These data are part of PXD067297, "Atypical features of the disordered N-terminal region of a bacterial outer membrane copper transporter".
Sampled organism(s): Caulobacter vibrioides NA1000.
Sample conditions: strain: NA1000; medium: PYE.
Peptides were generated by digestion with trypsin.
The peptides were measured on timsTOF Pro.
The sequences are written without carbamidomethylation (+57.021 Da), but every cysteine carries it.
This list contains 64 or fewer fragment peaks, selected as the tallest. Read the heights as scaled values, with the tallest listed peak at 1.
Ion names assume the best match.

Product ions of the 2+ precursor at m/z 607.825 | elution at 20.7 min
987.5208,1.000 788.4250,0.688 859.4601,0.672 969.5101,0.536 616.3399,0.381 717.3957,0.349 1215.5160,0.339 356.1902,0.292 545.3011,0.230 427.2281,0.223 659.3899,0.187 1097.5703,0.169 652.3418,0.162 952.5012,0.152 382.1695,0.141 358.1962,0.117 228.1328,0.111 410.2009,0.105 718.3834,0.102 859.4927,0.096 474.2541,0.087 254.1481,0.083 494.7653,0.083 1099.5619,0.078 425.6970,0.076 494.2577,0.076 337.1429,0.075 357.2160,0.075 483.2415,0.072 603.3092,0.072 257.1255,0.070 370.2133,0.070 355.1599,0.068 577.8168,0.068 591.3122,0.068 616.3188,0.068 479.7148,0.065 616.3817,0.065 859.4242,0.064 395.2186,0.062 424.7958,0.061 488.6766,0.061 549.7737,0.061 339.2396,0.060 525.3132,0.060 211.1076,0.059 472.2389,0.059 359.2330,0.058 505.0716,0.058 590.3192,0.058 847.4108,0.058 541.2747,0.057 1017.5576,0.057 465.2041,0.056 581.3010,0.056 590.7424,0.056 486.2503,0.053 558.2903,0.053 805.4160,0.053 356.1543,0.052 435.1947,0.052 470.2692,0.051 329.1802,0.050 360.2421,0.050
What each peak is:
359.2330,y3 +LAR
545.3011,y5 +AD
616.3399,y6 +A
717.3957,y7 +T
788.4250,y8 +A
859.4601,y9 +A
987.5208,y10 +Q
494.2577,y10²⁺
558.2903,y11²⁺ +Q
228.1328,b2 +VQ
356.1902,b3 +Q
427.2281,b4 +A
969.5101,b10
1097.5703,y11-H2O
549.7737,y11-NH3²⁺
211.1076,b2-NH3
410.2009,b4-NH3
581.3010,b6-H2O
652.3418,b7-H2O
257.1255,int. QQ
Top hit: VQQAATAADLAR
Assignment confidence: secure, 99%
Other contenders: nothing close
Modifications: none
Organism: Caulobacter vibrioides
Precursor neutral mass: 1213.635 Da
Residues whose order the peaks leave open: A8-D9, A11-R12